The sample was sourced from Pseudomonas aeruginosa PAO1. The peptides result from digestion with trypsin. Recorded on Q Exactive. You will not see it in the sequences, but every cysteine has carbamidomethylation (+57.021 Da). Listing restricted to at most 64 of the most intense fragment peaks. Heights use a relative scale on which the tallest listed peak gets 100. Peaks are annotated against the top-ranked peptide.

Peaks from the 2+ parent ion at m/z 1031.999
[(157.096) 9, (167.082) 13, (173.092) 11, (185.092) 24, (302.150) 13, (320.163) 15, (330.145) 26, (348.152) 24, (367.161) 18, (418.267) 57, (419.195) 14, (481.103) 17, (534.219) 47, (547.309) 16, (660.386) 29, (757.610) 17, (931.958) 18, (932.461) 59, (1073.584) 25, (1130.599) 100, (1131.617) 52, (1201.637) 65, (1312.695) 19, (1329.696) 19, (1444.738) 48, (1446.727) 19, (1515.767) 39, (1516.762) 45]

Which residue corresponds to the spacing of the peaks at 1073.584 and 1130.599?
The residue matching the gap of 57.015 is glycine (G), residue mass 57.021.

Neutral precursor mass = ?
The neutral mass is 2061.983 Da, from (m/z − 1.00728) × 2.

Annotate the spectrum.
mz,ion
418.27,y4+
547.31,y5+
660.39,y6+
1073.58,y10+
1130.60,y11+
1201.64,y12+
1329.70,y13+
1444.74,y14+
1515.77,y15+
931.96,y18++
1312.70,y13-NH3+
367.16,b4-H2O+
173.09,a2+
157.10,int(PS-CO)
167.08,int(PS-H2O)
185.09,int(PS)
419.20,int(APSY)
534.22,int(PSYAD)
1516.76,y15+ isotope

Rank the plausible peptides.
EAPSYADQAGGNELLETGIK - 99%

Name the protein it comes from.
ATP synthase subunit beta (atpD, Q9HT20), residues 111 to 130.

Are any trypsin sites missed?
No site was missed.